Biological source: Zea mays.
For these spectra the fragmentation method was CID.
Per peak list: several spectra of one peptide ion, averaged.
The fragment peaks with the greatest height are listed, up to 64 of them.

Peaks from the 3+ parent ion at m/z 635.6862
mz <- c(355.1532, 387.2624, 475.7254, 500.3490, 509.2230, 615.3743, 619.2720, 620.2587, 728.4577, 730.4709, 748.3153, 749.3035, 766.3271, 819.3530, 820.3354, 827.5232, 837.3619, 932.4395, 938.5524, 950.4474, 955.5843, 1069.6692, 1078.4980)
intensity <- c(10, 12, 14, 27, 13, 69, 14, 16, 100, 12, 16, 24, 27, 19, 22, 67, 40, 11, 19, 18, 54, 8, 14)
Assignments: 728.4577 y6 | 615.3743 y5 | 827.5232 y7 | 955.5843 y8 | 837.3619 b8 | 500.3490 y4 | 766.3271 b7 | 749.3035 b7-NH3 | 820.3354 b8-NH3 | 819.3530 b8-H2O | 938.5524 y8-NH3 | 950.4474 b9 | 620.2587 b6-NH3 | 748.3153 b7-H2O | 619.2720 b6-H2O | 1078.4980 b10 | 509.2230 internal PDAPQ | 387.2624 y3 | 932.4395 b9-H2O | 355.1532 internal PQE
Best hit: QPDAPQEALQVLDIVLR (prob. 0.99)
Modified residues: none | Chemical formula: C84H141N23O27 | Calculated mass: 1904.0367 Da